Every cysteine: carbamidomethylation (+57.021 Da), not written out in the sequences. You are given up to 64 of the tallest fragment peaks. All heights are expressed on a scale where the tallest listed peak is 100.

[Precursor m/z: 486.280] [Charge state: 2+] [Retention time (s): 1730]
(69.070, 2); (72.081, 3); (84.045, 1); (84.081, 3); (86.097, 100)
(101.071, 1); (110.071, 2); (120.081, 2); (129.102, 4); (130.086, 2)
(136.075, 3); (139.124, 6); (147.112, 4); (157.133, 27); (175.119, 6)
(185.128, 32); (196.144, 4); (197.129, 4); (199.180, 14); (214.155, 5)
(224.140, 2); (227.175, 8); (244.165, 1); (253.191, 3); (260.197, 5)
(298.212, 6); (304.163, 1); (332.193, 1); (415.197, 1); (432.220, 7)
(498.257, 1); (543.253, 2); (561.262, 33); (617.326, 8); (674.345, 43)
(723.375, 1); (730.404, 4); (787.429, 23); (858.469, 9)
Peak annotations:
175.119 → y1
304.163 → y2
432.220 → y3
561.262 → y4
674.345 → y5
787.429 → y6
858.469 → y7
185.128 → b2
298.212 → b3
415.197 → y3-NH3
543.253 → y4-H2O
157.133 → a2
199.180 → internal II-CO
227.175 → internal II
84.045 → immonium E-H2O
86.097 → immonium L/I
101.071 → immonium Q
Best hit: LAIIEQER, 0.99
Modifications: none | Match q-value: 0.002 | Specificity: one end was not made by the enzyme

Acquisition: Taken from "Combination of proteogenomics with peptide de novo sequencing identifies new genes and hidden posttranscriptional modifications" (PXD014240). Biological source: Sordaria macrospora. Sample details: strain: R19027 (wild type); genotype: wild type; genome: PRJNA391581; material: mycelium; time: 7 days; medium: BMM liquid medium; method: trypsin digestion, pH 8. Cleaved with trypsin.